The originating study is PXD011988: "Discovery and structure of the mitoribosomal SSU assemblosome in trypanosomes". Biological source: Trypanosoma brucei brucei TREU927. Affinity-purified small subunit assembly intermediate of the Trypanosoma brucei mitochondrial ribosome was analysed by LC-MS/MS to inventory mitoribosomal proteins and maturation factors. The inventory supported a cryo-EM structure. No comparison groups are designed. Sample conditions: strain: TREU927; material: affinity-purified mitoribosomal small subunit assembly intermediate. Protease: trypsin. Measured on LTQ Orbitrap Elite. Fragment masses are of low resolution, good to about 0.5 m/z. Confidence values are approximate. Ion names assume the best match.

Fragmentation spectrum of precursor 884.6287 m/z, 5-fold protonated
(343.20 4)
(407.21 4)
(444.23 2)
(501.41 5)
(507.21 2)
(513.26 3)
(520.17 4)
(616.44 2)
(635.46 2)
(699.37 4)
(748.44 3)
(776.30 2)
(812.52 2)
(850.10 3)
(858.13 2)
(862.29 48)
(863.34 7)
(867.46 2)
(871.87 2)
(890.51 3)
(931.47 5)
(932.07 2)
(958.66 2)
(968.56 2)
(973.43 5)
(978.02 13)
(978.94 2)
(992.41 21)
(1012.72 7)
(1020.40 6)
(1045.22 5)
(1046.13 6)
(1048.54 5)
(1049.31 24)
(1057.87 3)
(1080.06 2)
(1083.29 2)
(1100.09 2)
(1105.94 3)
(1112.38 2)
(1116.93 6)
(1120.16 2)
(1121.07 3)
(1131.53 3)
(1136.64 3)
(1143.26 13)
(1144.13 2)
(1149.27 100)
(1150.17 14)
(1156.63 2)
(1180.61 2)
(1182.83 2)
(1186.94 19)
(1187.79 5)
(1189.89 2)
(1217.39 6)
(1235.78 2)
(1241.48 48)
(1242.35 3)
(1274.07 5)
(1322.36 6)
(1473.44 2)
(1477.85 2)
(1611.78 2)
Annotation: 343.20 = b3 | 501.41 = y4 | 513.26 = b5 | 616.44 = y5 | 699.37 = b6 | 862.29 = b7 | 863.34 = b7 isotope | 1012.72 = y9 | 1049.31 = b18^2+ | 1143.26 = y30-H2O^3+ | 1149.27 = y30^3+ | 1156.63 = b10-NH3 | 1186.94 = y31^3+ | 1274.07 = y22^2+
Best match: NIDLGWYLPTLDTC[Carbamidomethyl]PIHSDEELMQVLHTDPGIEDPKEK [fairly confident, 90%]
Mods: carbamidomethylation on C14; Molecular formula: C195H300N48O65S2; Calculated monoisotopic mass: 4418.1087 Da; Share of listed intensity explained: 50%; Source protein: Enoyl-CoA hydratase/isomerase domain-containing protein (Tb11.01.1910, Q383R4); Position in protein: 739-776; Protein's organism: Trypanosoma brucei; Order not shown by the fragments: N1-D3, L4-G5, P9-I16, H17-S18, D19-D29, P30-E33, P35-K38